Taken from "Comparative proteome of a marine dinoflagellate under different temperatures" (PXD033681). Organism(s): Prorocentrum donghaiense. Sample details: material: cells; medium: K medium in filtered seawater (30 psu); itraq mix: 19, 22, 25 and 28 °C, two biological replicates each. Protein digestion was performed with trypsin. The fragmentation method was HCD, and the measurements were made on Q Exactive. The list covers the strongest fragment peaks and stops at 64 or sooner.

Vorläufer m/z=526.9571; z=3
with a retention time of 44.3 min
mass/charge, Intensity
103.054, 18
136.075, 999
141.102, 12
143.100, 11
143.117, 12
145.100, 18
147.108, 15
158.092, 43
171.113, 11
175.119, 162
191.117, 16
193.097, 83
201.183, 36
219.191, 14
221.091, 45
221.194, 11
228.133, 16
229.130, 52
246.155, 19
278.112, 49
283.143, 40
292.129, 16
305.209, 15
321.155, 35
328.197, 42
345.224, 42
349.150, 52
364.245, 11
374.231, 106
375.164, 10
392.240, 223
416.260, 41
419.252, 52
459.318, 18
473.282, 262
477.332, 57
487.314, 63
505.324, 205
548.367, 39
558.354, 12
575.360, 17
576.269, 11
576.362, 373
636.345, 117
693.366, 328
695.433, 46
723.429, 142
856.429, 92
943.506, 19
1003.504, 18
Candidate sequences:
- (itraq8)-SIAFYGYGAVAR (99%)
Modified residues: an iTRAQ 8-plex tag on the N-terminus | Elemental formula: C67[13C]7H111N18[15N]O19 | Theoretical neutral mass: 1577.8509 Da | Mass error: -0.9 ppm | Backbone bonds with an ion: 11 of 11 | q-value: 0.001 | Measured neutral mass: 1577.849 Da | Order taken from the database: none
Fragment annotation:
m/z 136.075: immonium Y
m/z 143.117: internal AV-CO
m/z 158.092: y1-NH3
m/z 171.113: internal AV
m/z 175.119: y1
m/z 193.097: internal YG-CO
m/z 221.091: internal YG
m/z 228.133: internal GAV
m/z 229.130: y2-NH3
m/z 246.155: y2
m/z 278.112: internal GYG
m/z 292.129: internal YGA
m/z 305.209: cleaved tag
m/z 328.197: y3-NH3
m/z 345.224: y3
m/z 349.150: internal GYGA
m/z 364.245: a1
m/z 392.240: b1
m/z 416.260: y4
m/z 473.282: y5
m/z 477.332: a2
m/z 487.314: b2-H2O
m/z 505.324: b2
m/z 548.367: a3
m/z 558.354: b3-H2O
m/z 576.362: b3
m/z 636.345: y6
m/z 693.366: y7
m/z 695.433: a4
m/z 723.429: b4
m/z 856.429: y8
m/z 943.506: b6
m/z 1003.504: y9